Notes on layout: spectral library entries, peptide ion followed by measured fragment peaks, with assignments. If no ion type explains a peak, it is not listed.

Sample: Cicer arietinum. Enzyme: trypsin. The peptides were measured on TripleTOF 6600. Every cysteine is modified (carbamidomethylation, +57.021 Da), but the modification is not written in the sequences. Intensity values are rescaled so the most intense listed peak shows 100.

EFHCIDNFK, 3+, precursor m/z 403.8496
'110.071' '18' "imm(H)"
'120.080' '59' "imm(F)"
'129.101' '28' "y1-H2O"
'130.087' '39' "y1-NH3"
'147.114' '46' "y1"
'249.125' '14' "a2"
'294.180' '56' "y2"
'391.195' '21' "y3-NH3"
'392.659' '14' "b6-H2O^2+"
'396.168' '49' "b3-H2O"
'398.174' '18' "precursor-NH3^3+"
'408.222' '56' "y3"
'414.179' '14' "b3"
'505.237' '25' "y4-H2O"
'506.219' '21' "y4-NH3"
'523.253' '100' "y4"
'556.195' '39' "b4-H2O"
'636.335' '7' "y5"
'669.279' '28' "b5-H2O"
'784.298' '21' "b6-H2O"
'796.371' '11' "y6"
'898.351' '10' "b7-H2O"
'899.338' '4' "b7-NH3"
'916.371' '3' "b7"
'1080.490' '21' "y8"
Certainty: confident

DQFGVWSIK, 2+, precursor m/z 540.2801
'147.111' '17' "y1"
'159.092' '10' "imm(W)"
'227.067' '17' "b2-NH3"
'244.094' '45' "b2"
'347.229' '25' "y3"
'391.165' '7' "b3"
'430.207' '14' "internal-GVWS"
'431.154' '10' "b4-NH3"
'490.245' '7' "internal-FGVW"
'533.311' '34' "y4"
'632.376' '7' "y5"
'689.397' '62' "y6"
'836.462' '100' "y7"
'947.486' '7' "y8-NH3"
Certainty: confident

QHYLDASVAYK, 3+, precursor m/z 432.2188
'136.075' '22' "imm(Y)"
'147.112' '22' "y1"
'248.115' '22' "b2-H2O"
'249.100' '22' "b2-NH3"
'310.179' '44' "y2"
'381.212' '100' "y3"
'429.182' '56' "b3"
'480.290' '67' "y4"
'567.315' '56' "y5"
'620.336' '22' "y6-H2O"
'621.314' '22' "y6-NH3"
'640.273' '33' "b5-NH3"
'657.295' '33' "b5"
'728.331' '33' "b6"
'735.360' '11' "y7-H2O"
'753.374' '44' "y7"
Certainty: confident

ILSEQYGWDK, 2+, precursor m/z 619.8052
'129.103' '27' "y1-H2O"
'199.180' '36' "a2"
'227.179' '36' "b2"
'505.240' '27' "y4"
'668.308' '36' "y5"
'925.400' '18' "y7"
'995.409' '8' "y8-NH3"
'1012.443' '100' "y8"
'1125.537' '36' "y9"
Certainty: confident